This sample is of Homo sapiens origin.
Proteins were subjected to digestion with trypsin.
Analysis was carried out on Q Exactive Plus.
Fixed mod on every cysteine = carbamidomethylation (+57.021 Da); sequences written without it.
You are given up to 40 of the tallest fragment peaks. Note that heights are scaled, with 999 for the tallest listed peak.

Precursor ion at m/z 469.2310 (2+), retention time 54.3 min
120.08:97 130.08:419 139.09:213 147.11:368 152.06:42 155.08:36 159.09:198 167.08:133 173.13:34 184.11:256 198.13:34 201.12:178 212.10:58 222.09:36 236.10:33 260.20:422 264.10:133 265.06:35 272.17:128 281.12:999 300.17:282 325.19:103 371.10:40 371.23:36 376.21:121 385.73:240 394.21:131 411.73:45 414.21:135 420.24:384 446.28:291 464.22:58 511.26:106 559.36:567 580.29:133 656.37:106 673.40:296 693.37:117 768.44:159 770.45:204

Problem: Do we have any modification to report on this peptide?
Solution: Yes, list phosphorylation on S1.

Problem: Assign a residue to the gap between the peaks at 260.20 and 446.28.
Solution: With a residue mass of 186.08, tryptophan (W) matches the gap of 186.08.

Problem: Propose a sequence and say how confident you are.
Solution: S[Phospho]PNLWLK (confident)

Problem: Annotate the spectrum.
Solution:
y1-NH3	130.08
y1	147.11
imm. W	159.09
b2-H3PO4	167.08
int PN-CO	184.11
int PN	212.10
y2	260.20
b2	265.06
int LW-CO	272.17
b3-H3PO4	281.12
int LW	300.17
int PNL	325.19
y6^2	385.73
b4-H3PO4	394.21
int NLW	414.21
parent-H3PO4^2	420.24
y3	446.28
int PNLW	511.26
y4	559.36
b5-H3PO4	580.29
y5-NH3	656.37
y5	673.40
b6-H3PO4	693.37
y6	770.45

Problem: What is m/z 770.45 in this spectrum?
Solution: The peak at m/z 770.45 is y6: the last 6 residues (PNLWLK), charge 1+.

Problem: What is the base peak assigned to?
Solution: Peak m/z 281.12 -> b3-H3PO4: the first 3 residues (SPN), charge 1+ after loss of phosphoric acid.